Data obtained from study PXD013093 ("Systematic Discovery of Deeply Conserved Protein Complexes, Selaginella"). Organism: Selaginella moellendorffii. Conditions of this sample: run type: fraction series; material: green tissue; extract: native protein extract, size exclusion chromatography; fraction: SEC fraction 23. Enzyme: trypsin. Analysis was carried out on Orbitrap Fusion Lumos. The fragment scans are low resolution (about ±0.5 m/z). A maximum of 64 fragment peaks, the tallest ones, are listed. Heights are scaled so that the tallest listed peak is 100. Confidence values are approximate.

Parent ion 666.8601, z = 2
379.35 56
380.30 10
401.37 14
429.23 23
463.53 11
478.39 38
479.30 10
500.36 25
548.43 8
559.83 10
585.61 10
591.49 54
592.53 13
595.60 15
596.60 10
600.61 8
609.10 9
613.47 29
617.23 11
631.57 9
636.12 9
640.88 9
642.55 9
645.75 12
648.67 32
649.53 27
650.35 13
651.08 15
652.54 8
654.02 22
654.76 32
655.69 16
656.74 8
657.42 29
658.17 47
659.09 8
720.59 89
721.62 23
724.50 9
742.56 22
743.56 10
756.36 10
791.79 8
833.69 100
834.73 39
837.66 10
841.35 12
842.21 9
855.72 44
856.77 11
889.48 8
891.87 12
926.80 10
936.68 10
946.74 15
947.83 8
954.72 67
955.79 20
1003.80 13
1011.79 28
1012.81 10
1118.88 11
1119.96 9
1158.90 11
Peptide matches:
1. VDDGLLEIVGFR | confident
Modified residues: none | Error: -2.2 ppm | Matched intensity: 65% | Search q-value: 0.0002 | Neutral mass: 1331.706 Da | Order taken from the database: V1-D2
Ions assigned:
mz,ion
379.35,y3
380.30,y3 M+1
478.39,y4
479.30,y4 M+1
500.36,b5
591.49,y5
592.53,y5 M+1
613.47,b6
658.17,prec-H2O 2+
720.59,y6
721.62,y6 M+1
724.50,b7-H2O
742.56,b7
743.56,b7 M+1
833.69,y7
834.73,y7 M+1
837.66,b8-H2O
855.72,b8
856.77,b8 M+1
936.68,b9-H2O
946.74,y8
947.83,y8 M+1
954.72,b9
955.79,b9 M+1
1003.80,y9
1011.79,b10
1012.81,b10 M+1
1118.88,y10
1119.96,y10 M+1
1158.90,b11